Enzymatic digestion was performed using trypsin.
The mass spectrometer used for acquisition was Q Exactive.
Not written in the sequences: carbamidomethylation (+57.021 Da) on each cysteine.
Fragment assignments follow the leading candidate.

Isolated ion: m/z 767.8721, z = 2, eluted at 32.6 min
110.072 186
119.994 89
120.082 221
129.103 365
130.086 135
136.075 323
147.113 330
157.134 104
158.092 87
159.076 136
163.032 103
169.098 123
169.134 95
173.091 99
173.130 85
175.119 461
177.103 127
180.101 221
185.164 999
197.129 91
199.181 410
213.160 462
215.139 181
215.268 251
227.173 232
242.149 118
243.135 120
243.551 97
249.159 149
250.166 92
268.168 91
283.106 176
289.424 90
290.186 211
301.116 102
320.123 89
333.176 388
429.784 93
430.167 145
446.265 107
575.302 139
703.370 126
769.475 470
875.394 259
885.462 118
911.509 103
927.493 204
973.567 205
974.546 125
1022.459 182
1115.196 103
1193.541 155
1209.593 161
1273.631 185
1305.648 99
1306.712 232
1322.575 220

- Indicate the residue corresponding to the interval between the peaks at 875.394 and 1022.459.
  The gap is 147.065, which matches phenylalanine (F), residue mass 147.068.

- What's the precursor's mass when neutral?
  The expression (m/z − 1.00728) × 2 evaluates to 1533.730 Da.

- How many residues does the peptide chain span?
  Number of residues: 14.

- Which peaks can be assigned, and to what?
  147.113 = y1 | 333.176 = y3 | 446.265 = y4 | 575.302 = y5 | 703.370 = y6 | 875.394 = y8 | 1022.459 = y9 | 1193.541 = y11 | 1322.575 = y12 | 213.160 = b2 | 1273.631 = b12 | 129.103 = y1-H2O | 130.086 = y1-NH3 | 185.164 = a2 | 301.116 = internal-EGN | 320.123 = internal-FGD | 120.082 = Imm-F

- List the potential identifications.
  VIEGNFGDQEIADK
ID confidence: 0.99

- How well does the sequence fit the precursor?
  Against the calculated m/z of 767.8728, the error is -0.9 ppm.

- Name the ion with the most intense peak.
  That peak, m/z 185.164, is a2: the first 2 residues (VI), charge 1+, minus CO.